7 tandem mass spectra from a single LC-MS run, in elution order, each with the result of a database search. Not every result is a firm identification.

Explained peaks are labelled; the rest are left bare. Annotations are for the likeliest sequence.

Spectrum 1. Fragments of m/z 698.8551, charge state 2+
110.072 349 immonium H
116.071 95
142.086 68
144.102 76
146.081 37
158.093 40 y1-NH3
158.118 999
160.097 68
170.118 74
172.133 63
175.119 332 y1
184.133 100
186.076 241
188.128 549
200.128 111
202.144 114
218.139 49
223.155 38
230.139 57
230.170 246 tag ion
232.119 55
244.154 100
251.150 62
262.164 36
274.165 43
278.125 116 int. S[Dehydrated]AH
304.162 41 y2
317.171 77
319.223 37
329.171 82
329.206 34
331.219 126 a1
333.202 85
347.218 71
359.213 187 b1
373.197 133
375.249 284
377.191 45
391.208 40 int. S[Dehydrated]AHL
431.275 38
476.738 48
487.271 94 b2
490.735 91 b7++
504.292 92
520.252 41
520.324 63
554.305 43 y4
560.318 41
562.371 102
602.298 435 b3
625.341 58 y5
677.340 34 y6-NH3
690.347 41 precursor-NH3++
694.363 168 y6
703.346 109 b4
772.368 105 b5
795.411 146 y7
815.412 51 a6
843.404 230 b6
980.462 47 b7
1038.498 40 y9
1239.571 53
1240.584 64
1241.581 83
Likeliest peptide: [TMT6plex]-EQDTS[Dehydrated]AHLER
ID confidence: very likely, 90%
Theoretical neutral mass: 1395.6945 Da
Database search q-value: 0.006

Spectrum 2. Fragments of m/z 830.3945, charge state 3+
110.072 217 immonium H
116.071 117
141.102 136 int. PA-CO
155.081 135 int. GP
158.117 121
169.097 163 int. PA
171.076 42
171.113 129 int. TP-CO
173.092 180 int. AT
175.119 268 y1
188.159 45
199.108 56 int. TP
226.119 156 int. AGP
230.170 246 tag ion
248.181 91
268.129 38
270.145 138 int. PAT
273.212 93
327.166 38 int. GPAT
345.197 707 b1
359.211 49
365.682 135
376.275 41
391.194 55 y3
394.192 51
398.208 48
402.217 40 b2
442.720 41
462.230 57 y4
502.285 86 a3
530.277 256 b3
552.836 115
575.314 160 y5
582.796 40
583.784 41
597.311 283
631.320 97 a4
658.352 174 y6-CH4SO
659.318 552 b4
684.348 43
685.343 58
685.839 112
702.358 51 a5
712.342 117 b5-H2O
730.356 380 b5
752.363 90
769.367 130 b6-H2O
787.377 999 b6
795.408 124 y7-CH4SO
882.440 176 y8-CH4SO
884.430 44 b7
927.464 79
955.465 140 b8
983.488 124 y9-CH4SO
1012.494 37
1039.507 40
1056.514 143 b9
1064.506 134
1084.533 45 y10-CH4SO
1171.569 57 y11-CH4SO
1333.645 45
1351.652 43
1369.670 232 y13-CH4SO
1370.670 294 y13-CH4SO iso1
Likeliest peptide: [TMT6plex]-N[Deamidated]GQEAGPATPTSTTSHM[Oxidation]LASER
ID confidence: very likely, 90%
Runners-up: [TMT6plex]-N[Deamidated]GQEAGPATP[Oxidation]TSTTSHMLASER, long shot, 5%
The peaks do not settle the modification site.
Theoretical neutral mass: 2488.1703 Da
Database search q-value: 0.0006

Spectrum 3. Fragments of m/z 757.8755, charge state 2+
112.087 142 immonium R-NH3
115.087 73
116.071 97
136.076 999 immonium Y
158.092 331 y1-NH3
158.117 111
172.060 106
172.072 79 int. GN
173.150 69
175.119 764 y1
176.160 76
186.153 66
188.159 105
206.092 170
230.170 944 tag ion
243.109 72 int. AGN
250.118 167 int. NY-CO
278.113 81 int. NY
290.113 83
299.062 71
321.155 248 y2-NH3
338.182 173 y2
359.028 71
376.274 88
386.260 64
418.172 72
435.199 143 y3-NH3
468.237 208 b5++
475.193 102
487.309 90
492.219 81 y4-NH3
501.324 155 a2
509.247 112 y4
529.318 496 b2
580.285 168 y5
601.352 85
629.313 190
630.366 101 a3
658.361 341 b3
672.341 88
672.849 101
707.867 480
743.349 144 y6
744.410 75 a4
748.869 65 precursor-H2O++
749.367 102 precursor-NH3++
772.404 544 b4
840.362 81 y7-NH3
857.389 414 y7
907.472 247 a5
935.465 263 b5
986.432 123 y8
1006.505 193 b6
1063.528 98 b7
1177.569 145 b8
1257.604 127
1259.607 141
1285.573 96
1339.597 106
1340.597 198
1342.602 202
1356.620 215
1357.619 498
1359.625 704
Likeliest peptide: [TMT6plex]-AK[Succinyl]ENYAGNYR
ID confidence: very likely, 90%
Theoretical neutral mass: 1513.7364 Da
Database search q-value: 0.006
Protein match: Myosin-binding protein C, slow-type (Mybpc1, A0A571BEN1)

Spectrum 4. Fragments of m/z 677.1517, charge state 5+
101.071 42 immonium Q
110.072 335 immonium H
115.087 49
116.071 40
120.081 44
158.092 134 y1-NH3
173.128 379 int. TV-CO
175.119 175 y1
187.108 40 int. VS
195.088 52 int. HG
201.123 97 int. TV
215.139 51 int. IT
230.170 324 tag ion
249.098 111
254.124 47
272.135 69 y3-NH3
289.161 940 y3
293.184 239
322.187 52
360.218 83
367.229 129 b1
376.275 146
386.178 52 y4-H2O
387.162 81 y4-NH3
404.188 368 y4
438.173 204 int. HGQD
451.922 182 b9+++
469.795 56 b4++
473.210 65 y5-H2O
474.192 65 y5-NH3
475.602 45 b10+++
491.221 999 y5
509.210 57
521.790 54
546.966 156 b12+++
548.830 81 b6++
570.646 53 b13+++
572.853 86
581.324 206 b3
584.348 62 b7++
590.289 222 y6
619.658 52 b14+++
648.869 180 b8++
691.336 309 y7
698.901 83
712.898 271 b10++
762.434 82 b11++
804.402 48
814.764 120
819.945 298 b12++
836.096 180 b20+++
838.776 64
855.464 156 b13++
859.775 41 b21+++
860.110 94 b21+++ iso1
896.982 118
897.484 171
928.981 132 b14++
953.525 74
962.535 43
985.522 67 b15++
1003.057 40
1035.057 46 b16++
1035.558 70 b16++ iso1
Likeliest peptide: [TMT6plex]-HVDK[TMT6plex]GTAEGAVDAM[Oxidation]LVHGQDAITVSN[Deamidated]GGR picked at isotope +1
ID confidence: very likely, 90%
Theoretical neutral mass: 3379.7196 Da
Protein match: ER membrane protein complex subunit 1 (Emc1, Q8C7X2)

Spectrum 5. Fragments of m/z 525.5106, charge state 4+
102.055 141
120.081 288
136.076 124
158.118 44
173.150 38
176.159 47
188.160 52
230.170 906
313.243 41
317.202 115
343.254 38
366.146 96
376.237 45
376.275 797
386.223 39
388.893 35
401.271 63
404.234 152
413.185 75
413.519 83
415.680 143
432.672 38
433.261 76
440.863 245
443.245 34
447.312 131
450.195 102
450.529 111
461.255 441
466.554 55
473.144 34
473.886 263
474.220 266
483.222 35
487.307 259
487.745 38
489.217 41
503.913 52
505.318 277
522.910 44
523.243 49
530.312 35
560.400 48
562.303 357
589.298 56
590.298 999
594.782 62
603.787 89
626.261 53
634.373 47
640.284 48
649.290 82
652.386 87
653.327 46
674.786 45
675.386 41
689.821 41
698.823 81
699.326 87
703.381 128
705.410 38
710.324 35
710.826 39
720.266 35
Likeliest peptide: not identified

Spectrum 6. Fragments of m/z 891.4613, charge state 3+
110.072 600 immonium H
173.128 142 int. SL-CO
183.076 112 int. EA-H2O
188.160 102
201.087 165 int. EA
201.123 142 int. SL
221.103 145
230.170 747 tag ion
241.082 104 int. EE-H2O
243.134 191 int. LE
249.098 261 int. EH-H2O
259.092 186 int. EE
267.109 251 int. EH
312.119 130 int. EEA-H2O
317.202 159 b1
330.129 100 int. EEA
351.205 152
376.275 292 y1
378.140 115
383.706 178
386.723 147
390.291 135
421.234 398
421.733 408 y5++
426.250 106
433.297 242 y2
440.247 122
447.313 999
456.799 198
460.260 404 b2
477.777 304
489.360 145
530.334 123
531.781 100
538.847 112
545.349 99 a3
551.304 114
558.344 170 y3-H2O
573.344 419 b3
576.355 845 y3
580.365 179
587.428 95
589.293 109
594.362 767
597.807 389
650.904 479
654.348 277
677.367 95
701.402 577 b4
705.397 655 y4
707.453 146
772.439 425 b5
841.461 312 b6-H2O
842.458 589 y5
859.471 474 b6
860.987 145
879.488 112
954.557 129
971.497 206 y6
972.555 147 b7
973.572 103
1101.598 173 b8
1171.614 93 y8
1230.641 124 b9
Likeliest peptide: [TMT6plex]-SE[Methyl]LQASLEEAEASLEHEE[Methyl]GK[TMT6plex]
ID confidence: very likely, 90%
Theoretical neutral mass: 2671.3594 Da
Protein match: Myosin-4 (Myh4, Q5SX39)

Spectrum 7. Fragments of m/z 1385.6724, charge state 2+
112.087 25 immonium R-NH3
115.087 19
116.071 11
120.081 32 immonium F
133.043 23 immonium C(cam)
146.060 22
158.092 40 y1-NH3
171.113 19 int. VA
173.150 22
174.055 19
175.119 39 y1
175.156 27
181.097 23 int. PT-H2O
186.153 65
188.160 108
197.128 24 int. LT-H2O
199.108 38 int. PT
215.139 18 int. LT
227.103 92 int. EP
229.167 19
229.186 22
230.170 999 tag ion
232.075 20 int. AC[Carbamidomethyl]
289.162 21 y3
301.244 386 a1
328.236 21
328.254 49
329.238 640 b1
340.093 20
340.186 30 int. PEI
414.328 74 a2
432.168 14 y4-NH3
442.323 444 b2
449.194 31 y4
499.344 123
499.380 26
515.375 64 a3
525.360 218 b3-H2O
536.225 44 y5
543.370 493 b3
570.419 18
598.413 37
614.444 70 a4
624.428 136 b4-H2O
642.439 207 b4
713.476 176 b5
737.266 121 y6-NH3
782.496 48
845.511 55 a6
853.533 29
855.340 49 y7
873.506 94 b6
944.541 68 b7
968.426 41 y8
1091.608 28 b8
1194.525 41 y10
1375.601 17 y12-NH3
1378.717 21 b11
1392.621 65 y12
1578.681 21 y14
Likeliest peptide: [TMT6plex]-VLTVAC[Carbamidomethyl]AFTGEPTPEITW[Dioxidation]SC[Carbamidomethyl]GGR
ID confidence: very likely, 90%
Theoretical neutral mass: 2769.3305 Da
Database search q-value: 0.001
Protein match: Titin (Ttn, A2ASS6)

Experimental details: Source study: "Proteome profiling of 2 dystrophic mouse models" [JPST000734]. Sample: Mus musculus. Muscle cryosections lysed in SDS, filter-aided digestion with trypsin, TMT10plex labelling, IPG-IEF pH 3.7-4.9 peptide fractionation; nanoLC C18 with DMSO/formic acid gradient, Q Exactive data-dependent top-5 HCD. Sample details: strain: C57BL/6 background; material: tibialis anterior muscle; health: mixed: healthy and Duchenne muscular dystrophy models; multiplexed genotypes: wild type, mdx, mdx52 (3 mice each); fraction: IEF fraction 51. The protein sample was treated with trypsin for digestion. Run on Q Exactive, fragmented with HCD.